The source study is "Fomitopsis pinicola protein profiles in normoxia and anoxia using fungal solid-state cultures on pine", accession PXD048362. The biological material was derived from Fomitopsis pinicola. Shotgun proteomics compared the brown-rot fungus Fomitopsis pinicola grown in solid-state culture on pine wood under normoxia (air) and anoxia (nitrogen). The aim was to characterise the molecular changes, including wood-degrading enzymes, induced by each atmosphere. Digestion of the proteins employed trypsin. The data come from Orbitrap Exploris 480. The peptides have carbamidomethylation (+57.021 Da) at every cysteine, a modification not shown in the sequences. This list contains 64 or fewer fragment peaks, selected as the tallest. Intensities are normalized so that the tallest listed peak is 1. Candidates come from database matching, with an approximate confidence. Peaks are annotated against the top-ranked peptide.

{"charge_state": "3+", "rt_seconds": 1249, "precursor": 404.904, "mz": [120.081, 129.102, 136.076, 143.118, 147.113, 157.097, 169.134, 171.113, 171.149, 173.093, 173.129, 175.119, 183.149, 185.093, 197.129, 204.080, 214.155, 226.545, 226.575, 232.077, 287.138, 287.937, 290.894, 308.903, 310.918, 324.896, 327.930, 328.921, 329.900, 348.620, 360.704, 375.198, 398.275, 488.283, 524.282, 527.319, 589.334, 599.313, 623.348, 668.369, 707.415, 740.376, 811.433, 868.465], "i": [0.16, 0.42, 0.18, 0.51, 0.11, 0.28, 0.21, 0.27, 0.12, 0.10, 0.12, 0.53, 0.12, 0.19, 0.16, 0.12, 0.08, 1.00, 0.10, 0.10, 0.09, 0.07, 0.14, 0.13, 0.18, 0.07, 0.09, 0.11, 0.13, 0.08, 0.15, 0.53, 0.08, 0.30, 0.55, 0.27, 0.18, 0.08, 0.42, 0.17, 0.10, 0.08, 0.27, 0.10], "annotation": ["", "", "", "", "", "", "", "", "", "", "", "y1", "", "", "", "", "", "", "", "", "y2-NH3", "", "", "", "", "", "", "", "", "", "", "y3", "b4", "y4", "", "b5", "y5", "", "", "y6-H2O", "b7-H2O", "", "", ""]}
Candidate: KVVAEPTIAER
Estimated confidence: 99%
Mods: none
Theoretical neutral mass: 1211.6874 Da
Matched intensity: 24%
Source protein: Protein transport protein SEC31 (FOMPIDRAFT_1021433, S8ESB8)
Observed mass: 1211.690 Da
Order not fixed by the main ion series: K1-A4, A9-E10